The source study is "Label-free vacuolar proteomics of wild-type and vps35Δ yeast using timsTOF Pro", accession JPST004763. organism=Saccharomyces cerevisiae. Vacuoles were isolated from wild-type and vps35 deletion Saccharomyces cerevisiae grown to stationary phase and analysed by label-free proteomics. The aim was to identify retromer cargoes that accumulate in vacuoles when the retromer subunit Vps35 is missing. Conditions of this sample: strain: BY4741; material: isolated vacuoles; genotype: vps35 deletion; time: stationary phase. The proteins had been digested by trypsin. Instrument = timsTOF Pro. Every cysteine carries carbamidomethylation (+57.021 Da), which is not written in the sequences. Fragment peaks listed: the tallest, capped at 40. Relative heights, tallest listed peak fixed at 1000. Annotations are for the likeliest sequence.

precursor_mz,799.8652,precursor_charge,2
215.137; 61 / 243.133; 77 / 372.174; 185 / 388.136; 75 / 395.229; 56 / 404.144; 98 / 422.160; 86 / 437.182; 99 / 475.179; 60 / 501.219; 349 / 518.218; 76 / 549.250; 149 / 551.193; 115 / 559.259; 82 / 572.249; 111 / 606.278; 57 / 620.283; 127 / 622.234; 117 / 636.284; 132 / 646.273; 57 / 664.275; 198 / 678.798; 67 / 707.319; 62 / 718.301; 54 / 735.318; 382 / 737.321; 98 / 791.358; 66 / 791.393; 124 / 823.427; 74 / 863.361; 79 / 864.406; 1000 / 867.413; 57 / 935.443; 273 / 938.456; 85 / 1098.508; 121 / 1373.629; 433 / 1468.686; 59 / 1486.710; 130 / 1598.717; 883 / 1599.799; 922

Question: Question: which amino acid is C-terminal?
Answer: Lysine, K.

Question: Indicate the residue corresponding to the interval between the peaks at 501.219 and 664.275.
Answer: With a residue mass of 163.063, tyrosine (Y) matches the gap of 163.056.

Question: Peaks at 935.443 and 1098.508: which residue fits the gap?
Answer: The residue matching the gap of 163.065 is tyrosine (Y), residue mass 163.063.

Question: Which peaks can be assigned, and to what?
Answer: 215.137 -> a2; 243.133 -> b2; 372.174 -> b3; 388.136 -> EEE internal; 501.219 -> b4; 549.250 -> y5; 551.193 -> EEEY internal; 620.283 -> y6; 636.284 -> a5; 646.273 -> b5-H2O; 664.275 -> b5; 678.798 -> y12++; 707.319 -> a6; 735.318 -> b6; 791.358 -> p-NH3++; 864.406 -> y8; 935.443 -> y9; 1098.508 -> y10; 1598.717 -> p

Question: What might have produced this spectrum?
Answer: LEEEYAPFASDAEK
Chance of being right: 99%

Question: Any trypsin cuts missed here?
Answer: None present.

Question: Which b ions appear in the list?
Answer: b2, b3, b4, b5 and b6.

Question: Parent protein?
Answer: Heat shock protein homolog SSE1 (SSE1, P32589), residues 585 to 598.

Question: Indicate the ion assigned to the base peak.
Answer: The ion at m/z 864.406 is y8, corresponding to the last 8 residues (PFASDAEK), charge 1+.